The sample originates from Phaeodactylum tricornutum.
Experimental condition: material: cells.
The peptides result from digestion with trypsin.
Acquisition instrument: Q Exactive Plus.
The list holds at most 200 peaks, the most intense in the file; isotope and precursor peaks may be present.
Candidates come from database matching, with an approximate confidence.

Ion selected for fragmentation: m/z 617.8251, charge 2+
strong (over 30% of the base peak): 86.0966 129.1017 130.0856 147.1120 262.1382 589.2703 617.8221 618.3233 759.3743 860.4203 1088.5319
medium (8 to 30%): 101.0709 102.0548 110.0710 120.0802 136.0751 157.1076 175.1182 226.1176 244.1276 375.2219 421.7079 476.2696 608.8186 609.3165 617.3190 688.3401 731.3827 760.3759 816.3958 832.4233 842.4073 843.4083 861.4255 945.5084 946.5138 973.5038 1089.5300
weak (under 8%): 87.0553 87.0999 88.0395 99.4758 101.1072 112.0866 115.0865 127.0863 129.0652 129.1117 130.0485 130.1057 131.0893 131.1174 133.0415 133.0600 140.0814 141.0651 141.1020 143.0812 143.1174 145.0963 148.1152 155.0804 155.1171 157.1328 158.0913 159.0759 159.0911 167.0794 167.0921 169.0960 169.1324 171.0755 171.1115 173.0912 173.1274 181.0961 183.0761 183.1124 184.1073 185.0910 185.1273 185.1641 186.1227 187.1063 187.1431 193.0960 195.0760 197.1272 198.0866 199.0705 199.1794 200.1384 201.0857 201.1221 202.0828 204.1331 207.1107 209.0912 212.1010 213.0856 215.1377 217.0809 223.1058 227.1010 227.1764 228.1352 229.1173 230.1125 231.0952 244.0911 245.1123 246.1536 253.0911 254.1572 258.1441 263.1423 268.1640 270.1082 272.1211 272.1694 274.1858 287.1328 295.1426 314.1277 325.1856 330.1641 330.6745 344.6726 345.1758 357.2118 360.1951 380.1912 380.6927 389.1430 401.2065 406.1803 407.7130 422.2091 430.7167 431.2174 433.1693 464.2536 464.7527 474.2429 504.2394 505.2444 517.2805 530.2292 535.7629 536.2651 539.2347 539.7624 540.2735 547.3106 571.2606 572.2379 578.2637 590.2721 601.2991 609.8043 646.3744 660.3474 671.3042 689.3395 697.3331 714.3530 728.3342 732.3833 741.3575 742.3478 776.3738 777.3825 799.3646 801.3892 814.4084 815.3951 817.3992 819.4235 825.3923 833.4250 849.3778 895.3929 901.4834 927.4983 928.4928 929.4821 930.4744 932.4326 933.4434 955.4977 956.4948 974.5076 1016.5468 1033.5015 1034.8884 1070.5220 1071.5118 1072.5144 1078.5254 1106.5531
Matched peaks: 86.0966: imm(L/I); 87.0999: imm(L/I) M+1; 88.0395: imm(D); 101.1072: imm(K); 112.0866: imm(R-NH3); 127.0863: internal PG-CO; 129.1017: y1-H2O; 129.1117: a1; 130.0856: y1-NH3; 131.0893: y1-NH3 M+1; 136.0751: imm(Y); 143.1174: internal VA-CO; 145.0963: internal AT-CO; 147.1120: y1; 148.1152: y1 M+1; 155.0804: internal PG; 171.1115: internal VA; 173.0912: internal AT; 187.1431: internal TL-CO; 197.1272: internal TL-H2O; 201.1221: internal LD-CO; 215.1377: internal TL; 229.1173: internal LD; 244.1276: y2-H2O; 245.1123: y2-NH3; 254.1572: b2; 262.1382: y2; 263.1423: y2 M+1; 330.1641: internal TLD; 344.6726: b6++; 345.1758: b6++ M+1; 357.2118: y3-H2O; 375.2219: y3; 380.1912: b7++; 380.6927: b7++ M+1; 421.7079: b8-H2O++; 422.2091: b8-H2O++ M+1; 430.7167: b8++; 431.2174: b8++ M+1; 433.1693: internal PGYD; 474.2429: b4; 476.2696: y4; 535.7629: b10-H2O++; 536.2651: b10-H2O++ M+1; 547.3106: y5; 571.2606: b5-H2O; 572.2379: b5-NH3; 589.2703: b5; 590.2721: b5 M+1; 608.8186: prec-H2O++; 609.3165: prec-H2O++ M+1; 617.8221: prec++; 618.3233: prec++ M+1; 646.3744: y6; 660.3474: a6; 688.3401: b6; 689.3395: b6 M+1; 731.3827: a7; 732.3833: a7 M+1; 741.3575: b7-H2O; 742.3478: b7-NH3; 759.3743: b7; 760.3759: b7 M+1; 832.4233: a8; 833.4250: a8 M+1; 842.4073: b8-H2O; 843.4083: b8-H2O M+1; 860.4203: b8; 861.4255: b8 M+1; 945.5084: a9; 946.5138: a9 M+1; 955.4977: b9-H2O; 956.4948: b9-H2O M+1; 973.5038: b9; 974.5076: b9 M+1; 1070.5220: b10-H2O; 1071.5118: b10-NH3; 1072.5144: b10-NH3 M+1; 1088.5319: b10; 1089.5300: b10 M+1
Rank 1: RPGYDVATLDK
Estimated confidence: 0.99
Mods: none
Elemental formula: C54H87N15O18
Precursor error: +0.2 ppm
Explained intensity: 78%
Backbone bonds with an ion: 8 of 10
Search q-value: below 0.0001
From protein: phosphoserine transaminase (PTTT1_LOCUS269, A0A8J9WZU8)
Taxon: Phaeodactylum tricornutum